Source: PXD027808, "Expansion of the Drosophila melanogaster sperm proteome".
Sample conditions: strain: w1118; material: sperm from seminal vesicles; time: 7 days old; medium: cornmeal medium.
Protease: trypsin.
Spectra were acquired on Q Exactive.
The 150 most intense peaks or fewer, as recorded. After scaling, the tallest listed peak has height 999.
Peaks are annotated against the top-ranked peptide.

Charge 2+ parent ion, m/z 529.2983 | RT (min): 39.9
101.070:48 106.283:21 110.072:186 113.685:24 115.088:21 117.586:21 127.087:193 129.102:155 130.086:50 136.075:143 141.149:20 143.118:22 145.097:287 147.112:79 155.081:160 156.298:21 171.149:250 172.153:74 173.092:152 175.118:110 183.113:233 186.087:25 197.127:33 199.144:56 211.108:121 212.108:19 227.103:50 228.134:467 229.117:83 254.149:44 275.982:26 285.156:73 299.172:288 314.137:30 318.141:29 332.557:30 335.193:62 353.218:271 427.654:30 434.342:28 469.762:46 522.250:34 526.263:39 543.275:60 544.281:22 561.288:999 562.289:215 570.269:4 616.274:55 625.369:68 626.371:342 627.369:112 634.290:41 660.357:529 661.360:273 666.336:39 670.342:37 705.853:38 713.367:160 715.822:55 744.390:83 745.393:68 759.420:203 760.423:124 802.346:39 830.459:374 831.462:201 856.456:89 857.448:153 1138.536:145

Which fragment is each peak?
m/z 147.11: y1+ +K
m/z 335.19: y3+ +ST
m/z 561.29: y5+ +PE
m/z 660.36: y6+ +V
m/z 759.42: y7+ +V
m/z 830.46: y8+ +A
m/z 228.13: b2+ +LN
m/z 299.17: b3+ +A
m/z 129.10: y1-H2O+
m/z 130.09: y1-NH3+
m/z 543.28: y5-H2O+
m/z 211.11: b2-NH3+
m/z 171.15: int VV-CO
m/z 186.09: int NA
m/z 197.13: int VP
m/z 199.14: int VV
m/z 227.10: int PE
m/z 285.16: int NAV
m/z 314.14: int PES
m/z 172.15: int VV-CO iso1
m/z 544.28: y5-H2O+ iso1
m/z 562.29: y5+ iso1
m/z 661.36: y6+ iso1
m/z 760.42: y7+ iso1
m/z 831.46: y8+ iso1

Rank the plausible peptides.
LNAVVPESTK
Certainty: 0.99

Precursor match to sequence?
The computed m/z is 529.2980; the error is therefore +0.5 ppm.

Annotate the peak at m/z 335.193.
For m/z 335.193, the assignment is y3+: the last 3 residues (STK), charge 1+.

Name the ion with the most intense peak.
It is y5+ at m/z 561.288: the last 5 residues (PESTK), charge 1+.